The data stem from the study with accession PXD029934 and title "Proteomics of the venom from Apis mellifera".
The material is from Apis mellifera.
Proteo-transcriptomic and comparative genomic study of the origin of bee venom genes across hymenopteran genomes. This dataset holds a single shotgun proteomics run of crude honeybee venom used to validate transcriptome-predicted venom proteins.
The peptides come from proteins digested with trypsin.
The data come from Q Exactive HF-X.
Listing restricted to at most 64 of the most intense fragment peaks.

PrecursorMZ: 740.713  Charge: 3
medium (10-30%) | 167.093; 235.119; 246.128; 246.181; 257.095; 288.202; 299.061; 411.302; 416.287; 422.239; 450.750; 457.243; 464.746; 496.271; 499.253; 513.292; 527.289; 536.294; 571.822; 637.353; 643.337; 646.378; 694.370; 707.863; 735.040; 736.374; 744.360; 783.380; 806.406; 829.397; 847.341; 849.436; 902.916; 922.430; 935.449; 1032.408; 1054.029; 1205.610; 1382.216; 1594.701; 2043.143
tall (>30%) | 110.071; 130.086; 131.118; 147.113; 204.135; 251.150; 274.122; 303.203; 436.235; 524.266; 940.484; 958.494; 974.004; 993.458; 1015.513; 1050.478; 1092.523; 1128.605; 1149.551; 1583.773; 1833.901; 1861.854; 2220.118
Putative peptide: LC(cam)IHLPHSLVDEC(cam)TELVK(cam) (prob. 40%); or LC(cam)IHLPHSLVDEC(cam)TE(cam)LVK (prob. 5%)
Measured neutral mass: 2219.117 Da
Annotated peaks (top candidate):
1583.773 → y13
274.122 → b2
958.494 → b8
2220.118 → prec
940.484 → b8-18
204.135 → y1
1833.901 → y15
1050.478 → y8
524.266 → b4
974.004 → y16^2+
110.071 → imm. H
436.235 → b7^2+
303.203 → y2
1149.551 → y9
251.150 → int(IH)
735.040 → prec-17^3+
643.337 → b11^2+
246.128 → a2
902.916 → b15^2+
806.406 → y6
935.449 → y7
1054.029 → y17^2+
783.380 → y13-18^2+
637.353 → b5
646.378 → y5
235.119 → int(PH)
527.289 → b9-18^2+
829.397 → b14-18^2+
536.294 → b9^2+
707.863 → b12^2+
496.271 → a4
416.287 → y3